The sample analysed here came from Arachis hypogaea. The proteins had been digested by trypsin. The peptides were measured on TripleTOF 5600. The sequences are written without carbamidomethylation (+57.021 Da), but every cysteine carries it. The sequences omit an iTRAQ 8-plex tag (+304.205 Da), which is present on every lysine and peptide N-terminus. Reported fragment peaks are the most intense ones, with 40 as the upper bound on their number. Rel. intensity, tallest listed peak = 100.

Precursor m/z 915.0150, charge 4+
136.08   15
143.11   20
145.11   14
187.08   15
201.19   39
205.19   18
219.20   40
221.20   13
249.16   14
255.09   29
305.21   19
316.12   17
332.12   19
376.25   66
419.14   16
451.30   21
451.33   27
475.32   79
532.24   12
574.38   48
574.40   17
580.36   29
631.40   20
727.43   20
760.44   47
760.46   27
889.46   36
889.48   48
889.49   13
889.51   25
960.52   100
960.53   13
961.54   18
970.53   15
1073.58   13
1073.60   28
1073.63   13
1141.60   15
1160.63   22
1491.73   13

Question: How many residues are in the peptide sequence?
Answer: 24 residues long.

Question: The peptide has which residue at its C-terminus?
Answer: Lysine, i.e. K.

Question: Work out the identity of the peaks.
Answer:
- 451.33: y1+
- 580.36: y2+
- 727.43: y3+
- 970.53: y10++
- 376.25: b1+
- 475.32: b2+
- 574.38: b3+
- 631.40: b4+
- 760.46: b5+
- 889.49: b6+
- 960.53: b7+
- 1073.60: b8+
- 1160.63: b9+
- 1491.73: b12+
- 961.54: y10-H2O++
- 419.14: int(SSED)
- 305.21: cleaved tag

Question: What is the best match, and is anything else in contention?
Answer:
1) AVVGEEALSSEDLLYLEFLDKFEK (0.99)